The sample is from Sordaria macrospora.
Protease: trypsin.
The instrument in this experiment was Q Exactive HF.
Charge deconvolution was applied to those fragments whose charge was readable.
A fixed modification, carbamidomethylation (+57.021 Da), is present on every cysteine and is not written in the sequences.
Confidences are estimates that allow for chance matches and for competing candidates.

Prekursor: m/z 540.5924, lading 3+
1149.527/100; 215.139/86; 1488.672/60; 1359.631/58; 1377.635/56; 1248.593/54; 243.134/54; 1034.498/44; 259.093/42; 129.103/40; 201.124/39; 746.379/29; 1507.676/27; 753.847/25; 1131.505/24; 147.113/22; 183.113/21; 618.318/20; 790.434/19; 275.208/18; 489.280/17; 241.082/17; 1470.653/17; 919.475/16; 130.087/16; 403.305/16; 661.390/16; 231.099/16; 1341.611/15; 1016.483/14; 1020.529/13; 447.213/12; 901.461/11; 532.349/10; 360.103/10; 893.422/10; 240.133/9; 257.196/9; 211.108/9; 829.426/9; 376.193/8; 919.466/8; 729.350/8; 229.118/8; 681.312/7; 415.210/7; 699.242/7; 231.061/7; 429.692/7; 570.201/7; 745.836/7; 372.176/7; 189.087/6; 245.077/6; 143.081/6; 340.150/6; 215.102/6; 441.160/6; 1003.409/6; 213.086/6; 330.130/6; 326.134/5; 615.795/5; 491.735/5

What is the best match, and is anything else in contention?
- IEEVDDEEEEKKK [confident]

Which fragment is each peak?
147.11 → y1
275.21 → y2
403.31 → y3
532.35 → y4
661.39 → y5
790.43 → y6
919.48 → y7
1034.50 → y8
1149.53 → y9
1248.59 → y10
1377.64 → y11
753.85 → y12++
243.13 → b2
372.18 → b3
129.10 → y1-H2O
130.09 → y1-NH3
257.20 → y2-H2O
901.46 → y7-H2O
1016.48 → y8-H2O
1131.51 → y9-H2O
615.80 → y10-H2O++
1359.63 → y11-H2O
1488.67 → y12-H2O
215.14 → a2
201.12 → int(EV-CO)
211.11 → int(EV-H2O)
215.10 → int(VD)
229.12 → int(EV)
231.06 → int(DD)
231.10 → int(EE-CO)
241.08 → int(EE-H2O)
245.08 → int(DE)
259.09 → int(EE)
330.13 → int(VDD)
360.10 → int(DDE)

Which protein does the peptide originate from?
Histidine kinase/HSP90-like ATPase domain-containing protein (SMACR_04445, A0A8S8ZWW4), residues 240 to 252.

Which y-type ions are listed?
y1, y2, y3, y4, y5, y6, y7, y8, y9, y10, y11 and y12.